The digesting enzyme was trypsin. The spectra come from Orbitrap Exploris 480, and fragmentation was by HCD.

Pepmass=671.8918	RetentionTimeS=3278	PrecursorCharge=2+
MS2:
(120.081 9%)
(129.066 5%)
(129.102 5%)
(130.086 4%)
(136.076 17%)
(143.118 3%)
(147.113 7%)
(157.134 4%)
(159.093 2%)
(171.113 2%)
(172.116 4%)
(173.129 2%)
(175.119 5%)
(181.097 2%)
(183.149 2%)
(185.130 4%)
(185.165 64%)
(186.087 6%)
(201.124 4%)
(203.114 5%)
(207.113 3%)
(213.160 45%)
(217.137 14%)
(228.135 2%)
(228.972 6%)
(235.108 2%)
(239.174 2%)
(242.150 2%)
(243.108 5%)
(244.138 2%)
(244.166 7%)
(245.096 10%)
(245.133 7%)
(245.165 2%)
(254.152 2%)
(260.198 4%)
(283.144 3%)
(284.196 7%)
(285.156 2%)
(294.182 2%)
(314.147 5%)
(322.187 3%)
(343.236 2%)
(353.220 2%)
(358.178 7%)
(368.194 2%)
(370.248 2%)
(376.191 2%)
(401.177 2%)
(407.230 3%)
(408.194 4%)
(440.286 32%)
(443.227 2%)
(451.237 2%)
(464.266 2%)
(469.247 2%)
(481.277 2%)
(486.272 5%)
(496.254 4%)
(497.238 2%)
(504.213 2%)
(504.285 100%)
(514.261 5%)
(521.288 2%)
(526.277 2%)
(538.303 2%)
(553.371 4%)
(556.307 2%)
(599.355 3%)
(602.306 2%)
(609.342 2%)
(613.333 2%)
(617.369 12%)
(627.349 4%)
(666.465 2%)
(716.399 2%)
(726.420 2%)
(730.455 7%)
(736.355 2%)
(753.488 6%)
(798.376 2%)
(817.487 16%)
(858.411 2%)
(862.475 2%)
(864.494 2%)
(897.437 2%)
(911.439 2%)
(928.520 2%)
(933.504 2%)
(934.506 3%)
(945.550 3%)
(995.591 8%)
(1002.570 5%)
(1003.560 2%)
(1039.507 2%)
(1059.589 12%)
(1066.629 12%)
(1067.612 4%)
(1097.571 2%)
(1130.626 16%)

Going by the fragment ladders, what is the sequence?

For precursor m/z 671.8918 and charge 2+: neutral mass 1341.769 Da.

y series, reading in from the C-terminus, initial value water plus a proton (19.018):
y1 147.113: +128.095 = K
y2 260.198: +113.085 = L/I
y3 407.230: +147.032 = M(+15.99)
y4 504.285: +97.055 = P
y5 617.369: +113.084 = L/I
y6 730.455: +113.086 = L/I
y7 817.487: +87.032 = S
y8 945.550: +128.063 = Q
y9 1002.570: +57.020 = G
y10 1059.589: +57.019 = G
y11 1130.626: +71.037 = A
Delta (MH+ - last y): 212.15 = possibly L/I + V (order not shown)

Reading from the N-terminal end, the b series starts at a proton (1.007):
b2 213.160: +212.153 = possibly L/I + V (order not shown)
b3 284.196: +71.036 = A
b? 613.333: +329.137 = an unresolved gap
b? 726.420: +113.087 = L/I

Together the steps give [212.153]AGGQSLLPM[Oxidation]LK, with each open stretch written as its mass. Read L as L or I.

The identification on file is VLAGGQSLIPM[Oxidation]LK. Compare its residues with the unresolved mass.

VL accounts for the 212.153 gap (calc. 212.152).
Whole peptide: calculated 1341.769 Da, measured 1341.769.

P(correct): 99%
Annotation:
504.285,y4
185.165,a2
213.160,b2
440.286,y4-64
817.487,y7
1130.626,y11
617.369,y5
1066.629,y11-64
1059.589,y10
245.096,int PM[Oxidation]
995.591,y10-64
730.455,y6
358.178,int IPM[Oxidation]
284.196,b3
147.113,y1
753.488,y7-64
186.087,int GQ
314.147,int AGGQ
129.102,y1-18
243.108,int GGQ
1002.570,y9
129.066,int AG
486.272,y4-18
553.371,y5-64
201.124,int SL
185.130,int LA
260.198,y2
130.086,y1-17
157.134,int LA-28
945.550,y8
407.230,y3
521.288,y10-18^2
464.266,y8-18^2
928.520,y8-17
173.129,int SL-28
242.150,int LAG
613.333,b7
726.420,b8
Looks chimeric with: MLYAFAEATVPK (2+), giving y2 244.166, b2 245.133, y3 343.236, b3 408.194, y8 862.475, y9 933.504